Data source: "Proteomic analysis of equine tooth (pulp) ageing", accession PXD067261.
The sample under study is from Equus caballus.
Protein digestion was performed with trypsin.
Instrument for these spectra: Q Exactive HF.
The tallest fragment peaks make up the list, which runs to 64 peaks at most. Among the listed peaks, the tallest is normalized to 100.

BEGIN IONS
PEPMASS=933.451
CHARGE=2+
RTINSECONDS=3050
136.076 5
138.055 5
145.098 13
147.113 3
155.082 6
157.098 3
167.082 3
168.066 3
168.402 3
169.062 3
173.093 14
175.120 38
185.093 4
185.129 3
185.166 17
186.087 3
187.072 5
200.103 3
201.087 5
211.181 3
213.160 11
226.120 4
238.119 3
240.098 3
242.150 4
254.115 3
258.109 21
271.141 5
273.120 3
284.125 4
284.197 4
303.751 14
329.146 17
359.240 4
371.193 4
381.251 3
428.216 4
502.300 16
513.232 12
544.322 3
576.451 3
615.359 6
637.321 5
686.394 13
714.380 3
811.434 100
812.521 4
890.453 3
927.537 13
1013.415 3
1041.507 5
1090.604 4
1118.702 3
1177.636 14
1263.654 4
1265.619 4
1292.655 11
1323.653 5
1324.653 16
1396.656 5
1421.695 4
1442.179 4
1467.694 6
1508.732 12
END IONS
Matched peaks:
175.120	y1
359.240	y3
544.322	y5
615.359	y6
686.394	y7
927.537	y9
1090.604	y10
1177.636	y11
1292.655	y12
1421.695	y13
1508.732	y14
173.093	b2
155.082	b2-H2O
145.098	a2
271.141	int. QAA
273.120	int. GQS
136.076	immonium Y
Shortlist:
  TAGQSEDSYLQAANALAR [90%]
Modified residues: none
Theoretical neutral mass: 1864.8915 Da
Matched intensity: 31%
Backbone bonds with an ion: 12 of 17
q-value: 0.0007
Protein match: Collagen alpha-3(VI) chain (COL6A3, A0A5F5PTP6)
Position in protein: 857-874
Taxon: Equus caballus
Measured neutral mass: 1864.887 Da
Specificity: one end was not made by the enzyme
Stretches of unproven order: T1-A2, G3-Q4, L10-Q11, N14-A15, L16-A17